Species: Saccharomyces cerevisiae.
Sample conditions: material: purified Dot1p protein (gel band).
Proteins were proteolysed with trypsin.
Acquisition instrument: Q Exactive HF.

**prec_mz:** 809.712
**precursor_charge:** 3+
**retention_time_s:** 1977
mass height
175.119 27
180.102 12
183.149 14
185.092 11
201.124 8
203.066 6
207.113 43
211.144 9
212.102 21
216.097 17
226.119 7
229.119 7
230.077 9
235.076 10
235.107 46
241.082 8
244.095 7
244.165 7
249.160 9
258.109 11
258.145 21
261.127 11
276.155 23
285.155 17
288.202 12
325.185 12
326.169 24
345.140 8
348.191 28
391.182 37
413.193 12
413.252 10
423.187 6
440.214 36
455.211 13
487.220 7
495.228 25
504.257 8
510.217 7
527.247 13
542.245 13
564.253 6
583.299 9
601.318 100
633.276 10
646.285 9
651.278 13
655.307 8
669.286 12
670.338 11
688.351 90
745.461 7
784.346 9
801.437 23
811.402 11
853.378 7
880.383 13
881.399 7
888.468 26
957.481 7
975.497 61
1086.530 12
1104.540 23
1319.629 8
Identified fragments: 276.155: y2; 391.182: y3; 601.318: y5; 688.351: y6; 801.437: y7; 888.468: y8; 975.497: y9; 1104.540: y10; 1319.629: y12; 235.107: b2; 348.191: b3; 495.228: b4; 669.286: b6; 880.383: b8; 258.145: y2-H2O; 670.338: y6-H2O; 957.481: y9-H2O; 1086.530: y10-H2O; 564.253: b5-H2O; 651.278: b6-H2O; 207.113: a2; 183.149: int. PI-CO; 185.092: int. SP; 201.124: int. SI; 203.066: int. DS; 211.144: int. PI; 212.102: int. PN; 216.097: int. SQ; 229.119: int. LD; 235.076: int. M(+15.99)S; 258.109: int. QE; 261.127: int. IM(+15.99); 325.185: int. PNL; 326.169: int. PID; 345.140: int. SQE; 440.214: int. PNLD; 455.211: int. PIDE; 527.247: int. PNLDS; 655.307: int. PNLDSQ
Peptide call: SFIM(+15.99)SSPNLDSQESSISPIDEK
Confidence in the match: very strong
Alternatives: nothing close
Molecular formula: C102H163N25O41S
Explained intensity: 78%
Bond coverage: 14 of 21
Neutral mass: 2426.114 Da
Specificity: one end was not made by the enzyme
Residues whose order the peaks leave open: S1-F2, P7-N8, L9-D10, S11-Q12, P18-I19, E21-K22